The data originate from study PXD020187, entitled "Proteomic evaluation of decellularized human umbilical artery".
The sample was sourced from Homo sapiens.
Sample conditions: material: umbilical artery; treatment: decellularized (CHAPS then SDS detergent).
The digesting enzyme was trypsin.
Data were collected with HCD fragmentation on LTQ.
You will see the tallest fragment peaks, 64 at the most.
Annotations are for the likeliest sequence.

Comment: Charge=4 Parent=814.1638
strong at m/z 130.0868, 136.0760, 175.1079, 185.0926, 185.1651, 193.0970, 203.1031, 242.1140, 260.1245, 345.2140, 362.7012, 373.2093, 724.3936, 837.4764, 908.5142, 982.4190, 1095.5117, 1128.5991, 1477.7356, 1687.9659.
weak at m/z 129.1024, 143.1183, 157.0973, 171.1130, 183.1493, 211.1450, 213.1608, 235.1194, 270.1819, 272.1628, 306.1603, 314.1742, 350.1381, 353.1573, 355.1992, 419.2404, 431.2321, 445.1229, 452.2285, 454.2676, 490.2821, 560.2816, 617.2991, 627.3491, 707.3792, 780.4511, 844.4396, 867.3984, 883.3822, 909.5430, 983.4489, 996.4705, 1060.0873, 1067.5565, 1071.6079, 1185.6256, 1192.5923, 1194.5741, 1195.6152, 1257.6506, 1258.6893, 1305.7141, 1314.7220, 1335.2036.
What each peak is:
  724.3936 y6
  242.1140 b3-H2O
  260.1245 b3
  175.1079 a2
  908.5142 y8
  362.7012 y6 2+
  345.2140 a4
  1128.5991 y10
  373.2093 b4
  185.1651 internal IV-CO
  185.0926 b2-H2O
  203.1031 b2
  136.0760 immonium Y
  837.4764 y7
  143.1183 internal GI-CO
  270.1819 internal GIV
  490.2821 y4
  183.1493 internal PI-CO
  419.2404 y3
  213.1608 internal IV
  314.1742 y5 2+
  1257.6506 y11
  157.0973 internal GV
  844.4396 b9
  355.1992 b4-H2O
  171.1130 internal GI
  211.1450 internal PI
  129.1024 internal GV-CO
  350.1381 internal YEG
  272.1628 internal TGI
  306.1603 y2
  452.2285 internal GVTH(+57.02)
  454.2676 b5-H2O
  235.1194 internal PH
Possible sequences:
1. TTGIVLDSGDGVTH(+57.02)NVPIYEGYALPHAIMR - 0.10
2. TTGIVLD(+57.02)SGDGVTHNVPIYEGYALPHAIMR - 0.10
3. TTGIVLDSGD(+57.02)GVTHNVPIYEGYALPHAIMR - 0.10
4. TTGIVLDSGDGVTHNVPIYE(+57.02)GYALPHAIMR - 0.05
The site of the modification is ambiguous.
Precursor neutral mass: 3252.626 Da